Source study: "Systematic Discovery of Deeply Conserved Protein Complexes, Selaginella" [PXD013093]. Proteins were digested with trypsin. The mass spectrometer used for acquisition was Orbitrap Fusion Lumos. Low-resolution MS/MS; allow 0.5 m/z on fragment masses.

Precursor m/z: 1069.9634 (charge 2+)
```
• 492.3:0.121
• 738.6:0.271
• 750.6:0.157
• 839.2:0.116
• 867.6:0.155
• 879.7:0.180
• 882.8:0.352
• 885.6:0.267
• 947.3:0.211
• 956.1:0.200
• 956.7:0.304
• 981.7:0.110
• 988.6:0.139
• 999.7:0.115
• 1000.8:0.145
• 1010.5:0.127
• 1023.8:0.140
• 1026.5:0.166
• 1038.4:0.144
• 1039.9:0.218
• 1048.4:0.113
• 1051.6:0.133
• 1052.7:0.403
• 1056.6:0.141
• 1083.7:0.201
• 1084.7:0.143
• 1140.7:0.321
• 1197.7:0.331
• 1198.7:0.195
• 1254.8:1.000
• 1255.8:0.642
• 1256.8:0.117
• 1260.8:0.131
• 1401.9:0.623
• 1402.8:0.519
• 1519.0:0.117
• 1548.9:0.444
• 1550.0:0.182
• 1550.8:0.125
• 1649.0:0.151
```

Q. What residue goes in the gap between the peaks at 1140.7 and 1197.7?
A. A difference of 57.0 is observed; it matches glycine (G), residue mass 57.0.

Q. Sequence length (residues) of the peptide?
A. Its length is 19 residues.

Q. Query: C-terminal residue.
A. K = lysine.

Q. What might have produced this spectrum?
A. DIFSQFFGGGGFEEESEEK, secure

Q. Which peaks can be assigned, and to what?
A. y4 at 492.3; b6 at 738.6; y6 at 750.6; y15 2+ at 839.2; b7-H2O at 867.6; y7 at 879.7; y16 2+ at 882.8; b7 at 885.6; y17-H2O 2+ at 947.3; y17 2+ at 956.1; b9-H2O at 981.7; b9 at 999.7; b10 at 1056.6; y9 at 1083.7; y9 iso1 at 1084.7; y10 at 1140.7; y11 at 1197.7; y11 iso1 at 1198.7; y12 at 1254.8; y12 iso1 at 1255.8; b12 at 1260.8; y13 at 1401.9; y13 iso1 at 1402.8; b14 at 1519.0; y14 at 1548.9; y14 iso1 at 1550.0

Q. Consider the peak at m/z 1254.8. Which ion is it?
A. The identity of the m/z 1254.8 peak is y12: the last 12 residues (GGGGFEEESEEK), charge 1+.

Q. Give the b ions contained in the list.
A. b6, b7, b9, b10, b12 and b14.

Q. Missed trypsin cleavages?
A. None present.

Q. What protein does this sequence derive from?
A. DnaJ protein ERDJ3B (SELMODRAFT_109399, D8S5R4), residues 87 to 105.